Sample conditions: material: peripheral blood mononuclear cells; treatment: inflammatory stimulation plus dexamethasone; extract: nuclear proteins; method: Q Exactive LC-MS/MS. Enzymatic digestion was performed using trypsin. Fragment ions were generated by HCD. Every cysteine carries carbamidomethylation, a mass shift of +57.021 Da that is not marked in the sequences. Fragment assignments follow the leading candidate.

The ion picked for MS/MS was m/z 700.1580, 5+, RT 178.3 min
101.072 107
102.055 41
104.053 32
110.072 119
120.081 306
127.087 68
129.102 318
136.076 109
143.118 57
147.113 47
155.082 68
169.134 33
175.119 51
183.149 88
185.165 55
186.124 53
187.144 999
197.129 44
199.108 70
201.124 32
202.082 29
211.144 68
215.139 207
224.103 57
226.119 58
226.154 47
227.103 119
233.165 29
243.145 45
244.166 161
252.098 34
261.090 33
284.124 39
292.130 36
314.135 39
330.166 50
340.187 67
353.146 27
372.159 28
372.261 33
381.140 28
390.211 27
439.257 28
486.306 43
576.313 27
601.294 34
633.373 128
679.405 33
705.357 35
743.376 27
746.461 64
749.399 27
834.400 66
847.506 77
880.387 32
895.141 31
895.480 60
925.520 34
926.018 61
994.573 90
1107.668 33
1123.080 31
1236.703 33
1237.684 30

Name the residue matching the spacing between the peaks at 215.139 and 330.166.
With a residue mass of 115.027, aspartate (D) matches the gap of 115.027.

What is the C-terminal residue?
K = lysine.

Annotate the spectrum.
y1+ +K 147.113
y2+ +P 244.166
y3+ +K 372.261
y4+ +N 486.306
y5+ +F 633.373
y6+ +L 746.461
y7+ +T 847.506
y8+ +F 994.573
y9+ +I 1107.668
y10+ +E 1236.703
y16++ 925.520
y19++ +HEE 1123.080
y23+++ 895.141
b2+ +TL 215.139
b3+ +D 330.166
y1-H2O+ 129.102
y2-H2O+ 226.154
b2-H2O+ 197.129
a2+ 187.144
int. GP-CO 127.087
int. GP 155.082
int. PL-CO 183.149
int. GK 186.124
int. PE-CO 199.108
int. LS 201.124
int. SN 202.082
int. PL 211.144
int. PE 227.103
int. NK 243.145
int. ME 261.090
int. GPE 284.124
int. PES 314.135
int. PLE 340.187
int. FNK 390.211
int. PLEV 439.257
int. PLEVH 576.313
int. PLEVHE 705.357
imm. E 102.055
imm. M 104.053
imm. H 110.072
imm. F 120.081
y23+++ 13C 895.480
y16++ 13C 926.018

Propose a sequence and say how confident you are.
TLDGPESNPLEVHEEPLSGKMEIFTLFNKPK
Confidence: 99%

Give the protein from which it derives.
Raftlin (RFTN1, Q14699), residues 257 to 287.